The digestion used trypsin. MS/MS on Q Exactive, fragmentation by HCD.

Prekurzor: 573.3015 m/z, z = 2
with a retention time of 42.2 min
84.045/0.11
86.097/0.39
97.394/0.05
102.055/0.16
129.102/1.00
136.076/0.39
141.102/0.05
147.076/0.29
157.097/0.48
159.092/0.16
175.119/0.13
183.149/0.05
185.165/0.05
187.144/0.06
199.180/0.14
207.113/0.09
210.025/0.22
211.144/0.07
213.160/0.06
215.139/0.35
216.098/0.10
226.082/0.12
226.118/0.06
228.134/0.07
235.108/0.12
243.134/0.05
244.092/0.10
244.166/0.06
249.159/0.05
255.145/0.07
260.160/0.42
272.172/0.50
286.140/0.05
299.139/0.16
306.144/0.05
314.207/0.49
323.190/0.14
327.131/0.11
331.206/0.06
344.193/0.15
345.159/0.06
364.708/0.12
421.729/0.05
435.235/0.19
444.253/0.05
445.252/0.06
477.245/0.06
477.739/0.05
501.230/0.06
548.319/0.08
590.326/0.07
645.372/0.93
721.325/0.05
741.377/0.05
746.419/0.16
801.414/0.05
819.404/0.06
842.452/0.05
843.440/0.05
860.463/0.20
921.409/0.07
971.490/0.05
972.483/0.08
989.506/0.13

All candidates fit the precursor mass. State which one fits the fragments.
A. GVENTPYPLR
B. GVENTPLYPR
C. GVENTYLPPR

Choice B, GVENTPLYPR.

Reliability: firm, 99%
Interpreted peaks:
- imm E-H2O, 84.045
- imm L/I, 86.097
- imm E, 102.055
- a2, 129.102
- imm Y, 136.076
- b2, 157.097
- y1, 175.119
- internal PL-CO, 183.149
- internal PL, 211.144
- internal NT, 216.098
- internal EN-H2O, 226.082
- internal EN, 244.092
- y2-NH3, 255.145
- y2, 272.172
- b3, 286.140
- y5++, 323.190
- y6-H2O++, 364.708
- y7-H2O++, 421.729
- y3, 435.235
- b5, 501.230
- y4, 548.319
- y5, 645.372
- y6, 746.419
- y7-H2O, 842.452
- y7-NH3, 843.440
- y7, 860.463
- b9, 971.490
- y8-NH3, 972.483
- y8, 989.506